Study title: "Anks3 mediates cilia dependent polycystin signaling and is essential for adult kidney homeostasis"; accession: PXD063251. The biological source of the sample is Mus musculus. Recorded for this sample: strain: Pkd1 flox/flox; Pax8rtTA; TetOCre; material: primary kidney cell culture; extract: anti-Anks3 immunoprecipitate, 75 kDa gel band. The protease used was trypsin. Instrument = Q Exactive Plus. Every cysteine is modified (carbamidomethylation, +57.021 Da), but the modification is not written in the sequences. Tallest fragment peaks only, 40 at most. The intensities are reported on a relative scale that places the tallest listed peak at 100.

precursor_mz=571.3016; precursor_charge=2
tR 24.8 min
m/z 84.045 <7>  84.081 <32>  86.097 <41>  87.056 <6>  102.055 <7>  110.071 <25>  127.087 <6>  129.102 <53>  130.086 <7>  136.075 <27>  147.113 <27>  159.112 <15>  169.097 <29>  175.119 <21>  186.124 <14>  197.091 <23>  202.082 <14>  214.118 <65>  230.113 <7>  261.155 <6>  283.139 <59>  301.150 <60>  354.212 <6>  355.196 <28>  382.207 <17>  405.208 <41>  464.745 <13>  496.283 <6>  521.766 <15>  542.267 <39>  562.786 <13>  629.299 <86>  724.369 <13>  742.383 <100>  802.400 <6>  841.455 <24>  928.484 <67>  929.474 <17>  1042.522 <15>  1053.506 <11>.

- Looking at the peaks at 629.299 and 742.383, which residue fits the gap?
  Measured gap 113.084 versus residue mass 113.084: a match to leucine or isoleucine (L/I).

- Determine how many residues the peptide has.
  Peptide length = 11 residues.

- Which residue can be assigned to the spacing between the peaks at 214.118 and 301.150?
  The gap is 87.032, which matches serine (S), residue mass 87.032.

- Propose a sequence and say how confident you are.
  VNSVISHGSNK
Probability correct: 99%
Alternatives: none close

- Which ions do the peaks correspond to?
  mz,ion
84.081,K-NH3 immonium
86.097,L/I immonium
87.056,N immonium
110.071,H immonium
129.102,y1-H2O
130.086,y1-NH3
147.113,y1
186.124,a2
197.091,b2-NH3
202.082,internal NS
214.118,b2
261.155,y2
283.139,b3-H2O
301.150,b3
382.207,b4-H2O
405.208,y4
464.745,y9(2+)
521.766,y10(2+)
542.267,y5
562.786,parent-NH3(2+)
629.299,y6
724.369,y7-H2O
742.383,y7
841.455,y8
928.484,y9
1042.522,y10

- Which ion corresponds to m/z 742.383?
  The ion at m/z 742.383 is y7, corresponding to the last 7 residues (ISHGSNK), charge 1+.

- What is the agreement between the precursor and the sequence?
  Calculated m/z: 571.3016; error: -0.1 ppm.

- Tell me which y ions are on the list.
  y1, y2, y4, y5, y6, y7, y8, y9 and y10.

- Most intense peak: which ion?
  m/z 742.383, ion y7, the last 7 residues (ISHGSNK), charge 1+.